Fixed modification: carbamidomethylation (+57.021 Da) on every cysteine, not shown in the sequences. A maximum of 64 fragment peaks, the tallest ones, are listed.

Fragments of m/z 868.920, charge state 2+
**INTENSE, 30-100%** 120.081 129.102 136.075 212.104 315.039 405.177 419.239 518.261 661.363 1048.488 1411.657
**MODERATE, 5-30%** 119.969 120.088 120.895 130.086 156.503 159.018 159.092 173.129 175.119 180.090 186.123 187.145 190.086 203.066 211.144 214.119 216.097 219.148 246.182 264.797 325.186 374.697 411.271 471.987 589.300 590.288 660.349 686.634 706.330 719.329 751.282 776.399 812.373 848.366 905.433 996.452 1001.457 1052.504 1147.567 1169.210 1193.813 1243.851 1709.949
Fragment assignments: [(175.119, "y1"), (419.239, "y3"), (661.363, "y5"), (776.399, "y6"), (905.433, "y7"), (1052.504, "y8"), (1411.657, "y11"), (706.330, "y11++"), (211.144, "b2"), (325.186, "b3"), (120.081, "immonium F")]
Interpretation: IPNPDFFEDLEPFR selected as M+1 (90%)
Chemical formula: C82H114N18O24
Bonds covered: 8 of 13
Precursor neutral mass: 1735.825 Da (M+1 peak)
Stretches of unproven order: I1-P2, P4-F6, L10-E11, P12-F13

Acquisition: Organism: Homo sapiens. The enzyme used for digestion was trypsin. Note that fragmentation was by HCD.